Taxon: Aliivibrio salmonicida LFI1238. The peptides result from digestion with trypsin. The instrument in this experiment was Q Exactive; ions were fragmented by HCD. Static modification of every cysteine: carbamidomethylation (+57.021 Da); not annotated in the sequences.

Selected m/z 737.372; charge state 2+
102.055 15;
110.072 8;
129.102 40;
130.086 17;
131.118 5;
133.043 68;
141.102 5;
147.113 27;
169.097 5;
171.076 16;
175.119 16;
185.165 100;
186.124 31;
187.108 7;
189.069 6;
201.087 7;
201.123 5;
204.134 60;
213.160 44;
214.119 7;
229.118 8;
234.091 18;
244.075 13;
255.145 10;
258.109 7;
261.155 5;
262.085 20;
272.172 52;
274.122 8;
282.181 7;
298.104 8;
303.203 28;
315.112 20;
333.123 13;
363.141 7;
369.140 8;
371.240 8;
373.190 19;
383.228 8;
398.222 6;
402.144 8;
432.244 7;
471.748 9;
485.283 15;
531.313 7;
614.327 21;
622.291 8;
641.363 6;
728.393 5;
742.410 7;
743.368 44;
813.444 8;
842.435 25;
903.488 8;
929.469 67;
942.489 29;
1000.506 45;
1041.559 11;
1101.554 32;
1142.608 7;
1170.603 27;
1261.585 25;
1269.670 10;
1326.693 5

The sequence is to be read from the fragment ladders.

In neutral form, the 2+ precursor at m/z 737.372 has a mass of 1472.729 Da.

y series, read from the C-terminus, beginning at water plus a proton (19.018):
y1 175.119: +156.101 = R
y2 272.172: +97.053 = P
y3 371.240: +99.068 = V
y4 485.283: +114.043 = N
y5 614.327: +129.044 = E
y6 743.368: +129.041 = E
y7 842.435: +99.067 = V
y8 929.469: +87.034 = S
y9 1000.506: +71.037 = A
y10 1101.554: +101.048 = T
y11 1261.585: +160.031 = C(+57.02)
From the last y ion to the intact peptide (MH+): 212.15 = possibly L/I + V

b ladder from the N-terminus, baseline proton = 1.007:
b2 213.160: +212.153 = possibly L/I + V
b3 373.190: +160.030 = C(+57.02)

Together the steps give [gap 212.153]CTASVEENVPR, with each open stretch written as its mass.

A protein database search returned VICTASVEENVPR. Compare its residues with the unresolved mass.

Gap 212.153 -> VI (212.152)
Whole peptide: calculated 1472.729 Da, measured 1472.729.

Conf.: 0.99
Peak labels: 185.17 [a(2)] | 133.04 [immonium C(cam)] | 929.47 [y(8)] | 272.17 [y(2)] | 1000.51 [y(9)] | 743.37 [y(6)] | 213.16 [b(2)] | 1101.55 [y(10)] | 186.12 [int. NV-CO] | 1261.59 [y(11)] | 842.44 [y(7)] | 614.33 [y(5)] | 262.09 [int. CT] | 315.11 [int. CTA-H2O] | 373.19 [b(3)] | 234.09 [int. CT-CO] | 175.12 [y(1)] | 485.28 [y(4)] | 102.06 [immonium E] | 244.08 [int. CT-H2O] | 333.12 [int. CTA] | 255.15 [y(2)-NH3] | 371.24 [y(3)] | 274.12 [int. IC] | 229.12 [int. VE] | 622.29 [y(11)-H2O++] | 187.11 [int. SV] | 214.12 [int. NV] | 201.12 [int. VE-CO] | 169.10 [int. SV-H2O]
Probably co-isolated: RIEEITAEVEVGK [z=2] - 147.11 [y(1)] | 204.13 [y(2)] | 303.20 [y(3)] | 432.24 [y(4)] | 531.31 [y(5)] | 641.36 [b(5)] | 742.41 [b(6)] | 813.44 [b(7)] | 942.49 [b(8)] | 1041.56 [b(9)] | 1170.60 [b(10)] | 1269.67 [b(11)] | 1326.69 [b(12)]